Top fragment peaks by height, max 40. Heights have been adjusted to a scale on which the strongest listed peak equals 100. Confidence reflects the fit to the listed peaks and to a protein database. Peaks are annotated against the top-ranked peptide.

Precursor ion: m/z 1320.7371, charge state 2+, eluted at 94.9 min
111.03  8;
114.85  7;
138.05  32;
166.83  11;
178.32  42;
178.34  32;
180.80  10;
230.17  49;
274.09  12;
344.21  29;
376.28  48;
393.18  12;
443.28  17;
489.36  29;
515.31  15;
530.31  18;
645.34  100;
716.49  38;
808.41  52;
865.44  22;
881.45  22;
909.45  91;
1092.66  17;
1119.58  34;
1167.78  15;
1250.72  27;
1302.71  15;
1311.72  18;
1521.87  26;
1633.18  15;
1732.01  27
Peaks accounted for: y1 376.28 | y2 489.36 | y4 716.49 | y8 1092.66 | y10 1250.72 | y13 1521.87 | y15 1732.01 | b1 344.21 | b2 443.28 | b3 530.31 | b4 645.34 | b5 808.41 | b6 909.45 | b8 1119.58 | precursor-H2O²⁺ 1311.72 | cleaved tag 230.17
Peptide call: (tmt)-NVSDYTPLSLAASGGYVNIIK(tmt), almost certain
Modified residues: a TMT 6/10/11-plex tag on the N-terminus and a TMT 6/10/11-plex tag on K21 | Chemical formula: C114[13C]8H196N26[15N]2O36 | Error: +0.8 ppm | Backbone bonds with an ion: 12 of 20 | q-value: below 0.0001 | Measured neutral mass: 2639.460 Da | Residues the ladder does not order: P7-L8, S9-A11, A12-S13, G14-V17, N18-I19

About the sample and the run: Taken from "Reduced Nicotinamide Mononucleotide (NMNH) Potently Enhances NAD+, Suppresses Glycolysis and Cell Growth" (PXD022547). Species sampled: Homo sapiens. The sample: material: cultured cells. Digestion was done with trypsin. For these measurements the instrument was Orbitrap Fusion Lumos and fragmentation was done by HCD.